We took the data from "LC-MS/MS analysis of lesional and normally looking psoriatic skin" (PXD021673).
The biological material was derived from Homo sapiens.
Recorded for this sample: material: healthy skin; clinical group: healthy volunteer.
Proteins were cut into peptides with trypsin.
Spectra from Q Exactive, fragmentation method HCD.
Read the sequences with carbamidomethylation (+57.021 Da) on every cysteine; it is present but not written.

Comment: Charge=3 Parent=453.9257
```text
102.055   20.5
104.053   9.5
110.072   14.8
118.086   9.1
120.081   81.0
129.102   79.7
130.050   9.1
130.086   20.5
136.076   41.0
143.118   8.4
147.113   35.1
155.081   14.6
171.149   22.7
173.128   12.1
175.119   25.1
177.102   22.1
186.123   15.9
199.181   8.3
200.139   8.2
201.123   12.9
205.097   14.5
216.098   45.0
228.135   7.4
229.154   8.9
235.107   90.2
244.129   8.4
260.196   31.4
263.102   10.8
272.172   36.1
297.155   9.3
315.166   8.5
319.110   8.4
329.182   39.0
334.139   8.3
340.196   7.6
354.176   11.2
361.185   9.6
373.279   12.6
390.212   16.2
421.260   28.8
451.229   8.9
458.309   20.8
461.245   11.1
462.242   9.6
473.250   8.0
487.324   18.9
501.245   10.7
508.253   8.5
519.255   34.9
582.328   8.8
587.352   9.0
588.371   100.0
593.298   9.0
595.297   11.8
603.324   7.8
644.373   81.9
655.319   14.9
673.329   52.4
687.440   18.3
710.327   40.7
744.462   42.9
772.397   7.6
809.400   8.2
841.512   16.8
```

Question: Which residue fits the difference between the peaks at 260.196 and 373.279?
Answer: The two peaks differ by 113.083; this matches leucine or isoleucine (L/I), residue mass 113.084.

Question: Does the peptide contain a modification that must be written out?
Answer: Negative.

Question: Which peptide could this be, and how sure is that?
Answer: {"GKGFEPGVTNILK": "99%"}

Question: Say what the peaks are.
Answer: immonium E (102.055), immonium F (120.081), y1-H2O+ (129.102), y1-NH3+ (130.086), y1+ (147.113), b2+ (186.123), y2+ (260.196), internal-VTN-H2O (297.155), internal-VTN (315.166), internal-TNI (329.182), internal-GFE (334.139), y3+ (373.279), b4+ (390.212), y8++ (421.260), y4+ (487.324), b5-H2O+ (501.245), b5+ (519.255), internal-PGVTNI (582.328), y5+ (588.371), b7-H2O+ (655.319), b7+ (673.329), y6+ (687.440), y7+ (744.462), b8+ (772.397), y8+ (841.512)